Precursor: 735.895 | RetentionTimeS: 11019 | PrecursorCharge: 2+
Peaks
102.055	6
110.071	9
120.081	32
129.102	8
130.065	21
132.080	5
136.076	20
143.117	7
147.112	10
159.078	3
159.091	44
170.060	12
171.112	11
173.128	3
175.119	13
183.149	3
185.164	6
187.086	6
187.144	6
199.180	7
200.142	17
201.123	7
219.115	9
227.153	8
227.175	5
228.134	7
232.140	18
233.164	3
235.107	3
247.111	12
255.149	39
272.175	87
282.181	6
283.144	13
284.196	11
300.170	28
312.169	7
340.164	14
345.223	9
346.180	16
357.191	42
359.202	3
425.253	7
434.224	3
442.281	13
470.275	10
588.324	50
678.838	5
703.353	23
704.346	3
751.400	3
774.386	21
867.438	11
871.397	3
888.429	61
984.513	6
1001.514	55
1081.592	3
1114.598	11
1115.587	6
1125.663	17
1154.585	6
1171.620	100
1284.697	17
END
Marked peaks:
175.119	y1+ +R
232.140	y2+ +G
345.223	y3+ +I
588.324	y5+ +GW
703.353	y6+ +D
774.386	y7+ +A
888.429	y8+ +N
1001.514	y9+ +L
1114.598	y10+ +L
1171.620	y11+ +G
1284.697	y12+ +L
300.170	b2+ +WL
357.191	b3+ +G
470.275	b4+ +L
871.397	y8-NH3+
1154.585	y11-NH3+
272.175	a2+
442.281	a4+
143.117	int. LG-CO
171.112	int. LG
199.180	int. LL-CO
227.175	int. LL
228.134	int. LN
284.196	int. LGL
159.091	imm(W)
Ranked matches:
1) WLGLLNADGWIGR 99%
Modified residues: none | Calculated monoisotopic mass: 1469.7779 Da | Explained intensity: 64% | Protein's organism: Homo sapiens | Observed mass: 1469.775 Da | Residues whose order the peaks leave open: G9-W10

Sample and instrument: The specimen is from Homo sapiens. Recorded for this sample: material: cultured cells; medium: RPMI 1640 with 10% fetal calf serum. Fragmentation used: HCD.